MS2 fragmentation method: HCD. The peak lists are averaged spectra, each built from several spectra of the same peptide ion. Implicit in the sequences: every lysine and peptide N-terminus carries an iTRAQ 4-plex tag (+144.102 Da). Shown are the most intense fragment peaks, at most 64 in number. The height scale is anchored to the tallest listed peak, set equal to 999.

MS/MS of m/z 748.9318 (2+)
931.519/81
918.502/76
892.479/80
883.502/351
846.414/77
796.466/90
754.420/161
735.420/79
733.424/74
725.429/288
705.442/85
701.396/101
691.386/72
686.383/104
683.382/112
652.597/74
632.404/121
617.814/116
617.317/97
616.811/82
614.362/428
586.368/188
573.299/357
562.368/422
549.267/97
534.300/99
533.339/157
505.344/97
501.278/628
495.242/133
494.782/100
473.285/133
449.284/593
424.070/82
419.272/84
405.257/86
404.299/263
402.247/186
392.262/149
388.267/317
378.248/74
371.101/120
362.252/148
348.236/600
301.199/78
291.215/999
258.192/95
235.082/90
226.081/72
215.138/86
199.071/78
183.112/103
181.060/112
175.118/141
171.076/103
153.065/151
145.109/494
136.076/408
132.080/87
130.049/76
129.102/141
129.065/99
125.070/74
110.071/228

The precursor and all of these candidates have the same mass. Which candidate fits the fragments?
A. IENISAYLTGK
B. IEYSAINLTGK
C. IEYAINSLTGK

A, namely IENISAYLTGK. Count of matched b and y ions: 11 for A, 5 for B and 5 for C.

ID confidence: 99%
Matched peaks: 291.215 [y1] | 348.236 [y2] | 449.284 [y3] | 562.368 [y4] | 725.429 [y5] | 796.466 [y6] | 883.502 [y7] | 258.192 [b1] | 501.278 [b3] | 614.362 [b4] | 701.396 [b5] | 683.382 [b5-H2O] | 754.420 [b6-H2O] | 473.285 [a3] | 586.368 [a4] | 215.138 [internal LT] | 136.076 [imm Y] | 145.109 [tag ion]